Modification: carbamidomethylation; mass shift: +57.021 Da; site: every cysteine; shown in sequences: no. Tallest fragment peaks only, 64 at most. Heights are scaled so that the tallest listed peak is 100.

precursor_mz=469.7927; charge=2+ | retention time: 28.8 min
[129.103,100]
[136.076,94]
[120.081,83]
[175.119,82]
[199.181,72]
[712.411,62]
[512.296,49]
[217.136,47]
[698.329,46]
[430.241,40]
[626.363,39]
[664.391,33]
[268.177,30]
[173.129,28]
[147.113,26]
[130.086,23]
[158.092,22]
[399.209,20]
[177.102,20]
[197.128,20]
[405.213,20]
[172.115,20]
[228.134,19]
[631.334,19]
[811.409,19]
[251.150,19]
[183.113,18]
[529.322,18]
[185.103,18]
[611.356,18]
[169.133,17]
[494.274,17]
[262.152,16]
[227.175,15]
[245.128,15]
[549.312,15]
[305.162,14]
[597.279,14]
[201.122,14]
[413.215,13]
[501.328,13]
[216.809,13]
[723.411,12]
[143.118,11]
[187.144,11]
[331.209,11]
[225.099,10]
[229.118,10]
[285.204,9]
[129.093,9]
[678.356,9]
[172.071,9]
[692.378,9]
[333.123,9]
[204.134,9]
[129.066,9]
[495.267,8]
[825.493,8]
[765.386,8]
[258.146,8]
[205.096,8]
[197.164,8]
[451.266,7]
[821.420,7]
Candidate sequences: {"LITVLHSR": "high, 99%"}
PTMs: none
Molecular formula: C42H75N13O11
Monoisotopic mass: 937.5709 Da
Error: -0.1 ppm
Share of listed intensity explained: 26%
Bond coverage: 7 of 7
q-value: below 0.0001
Source protein: Putative D-methionine-binding lipoprotein (metQ_4, A0A379GIE9)
Residues: 198-205
Organism: Proteus mirabilis
Neutral mass: 937.571 Da
Peak labels: y1-NH3 (158.092), y1 (175.119), a2 (199.181), b2 (227.175), y2-NH3 (245.128), y2 (262.152), y3 (399.209), internal-TVLH (451.266), y4-NH3 (495.267), y4 (512.296), y5 (611.356), y6 (712.411), y7 (825.493)

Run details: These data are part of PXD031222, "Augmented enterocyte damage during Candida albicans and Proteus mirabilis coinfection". Species in the dataset: Candida albicans and Proteus mirabilis HI4320. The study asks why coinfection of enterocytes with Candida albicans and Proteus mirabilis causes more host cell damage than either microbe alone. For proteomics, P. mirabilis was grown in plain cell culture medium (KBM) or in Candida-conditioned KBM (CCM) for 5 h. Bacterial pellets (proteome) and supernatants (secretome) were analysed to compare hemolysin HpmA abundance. The sample: strain: HI4320; medium: KBM cell culture medium; treatment: none (unconditioned medium); time: 5 h. Cleaved with trypsin. Mass spectrometer: Q Exactive HF.